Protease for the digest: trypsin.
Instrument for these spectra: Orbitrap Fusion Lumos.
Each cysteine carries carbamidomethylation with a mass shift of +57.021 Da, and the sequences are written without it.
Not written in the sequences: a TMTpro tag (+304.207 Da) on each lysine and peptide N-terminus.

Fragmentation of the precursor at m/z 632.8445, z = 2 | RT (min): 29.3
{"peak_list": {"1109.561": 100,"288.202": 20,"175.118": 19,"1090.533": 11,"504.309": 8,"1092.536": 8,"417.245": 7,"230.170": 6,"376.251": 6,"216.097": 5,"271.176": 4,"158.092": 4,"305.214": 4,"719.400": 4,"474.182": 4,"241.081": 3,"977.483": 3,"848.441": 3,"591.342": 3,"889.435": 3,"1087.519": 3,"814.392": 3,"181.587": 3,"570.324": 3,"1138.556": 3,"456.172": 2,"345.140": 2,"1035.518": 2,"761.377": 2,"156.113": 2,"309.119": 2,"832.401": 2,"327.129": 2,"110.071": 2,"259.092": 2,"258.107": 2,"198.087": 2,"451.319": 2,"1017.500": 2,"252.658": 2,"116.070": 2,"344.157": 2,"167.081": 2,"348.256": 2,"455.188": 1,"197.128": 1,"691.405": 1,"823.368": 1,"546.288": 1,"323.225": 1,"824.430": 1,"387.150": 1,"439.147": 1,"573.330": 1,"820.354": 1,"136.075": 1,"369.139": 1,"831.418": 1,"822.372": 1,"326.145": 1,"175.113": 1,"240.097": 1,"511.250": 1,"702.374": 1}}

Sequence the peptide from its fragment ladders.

With a charge of 2+, the precursor at m/z 632.8445 amounts to 1263.674 Da as a neutral molecule.

Reading from the C-terminal end, the y series starts at water plus a proton (19.018):
y1 175.118: +156.100 = R
y2 288.202: +113.084 = L/I
y3 417.245: +129.043 = E
y4 546.288: +129.043 = E
y6 761.377: +215.089 = a gap that fits N + T, or Q + S (order open)
y7 889.435: +128.058 = Q
Going from the last y ion to the whole peptide (MH+): 375.25 = A with the terminal +304.21

Here is the b series, read from the N-terminus and starting from a proton (1.007):
b1 376.251: +375.244 = A with the terminal +304.21
b2 504.309: +128.058 = Q
b3 591.342: +87.033 = S
b4 719.400: +128.058 = Q
b5 848.441: +129.041 = E
b6 977.483: +129.042 = E
Final b -> MH+ less water: 269.19 = a gap that fits L/I + R (order open)

The peptide AQSQEEIR is the match, with a theoretical mass of 1263.674 Da. Caveat: nothing in these steps tells L from I.

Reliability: 0.99
Fragment matches: 175.118 -> y1 +R | 288.202 -> y2 +I | 417.245 -> y3 +E | 546.288 -> y4 +E | 761.377 -> y6 +SQ | 889.435 -> y7 +Q | 376.251 -> b1 +A | 504.309 -> b2 +Q | 591.342 -> b3 +S | 719.400 -> b4 +Q | 848.441 -> b5 +E | 977.483 -> b6 +E | 158.092 -> y1-NH3 | 271.176 -> y2-NH3 | 573.330 -> b3-H2O | 702.374 -> b4-NH3 | 831.418 -> b5-NH3 | 348.256 -> a1 | 691.405 -> a4 | 326.145 -> int(QSQ-H2O) | 327.129 -> int(SQE-H2O) | 344.157 -> int(QSQ) | 345.140 -> int(SQE) | 369.139 -> int(QEE-H2O) | 387.150 -> int(QEE) | 474.182 -> int(SQEE) | 305.214 -> cleaved tag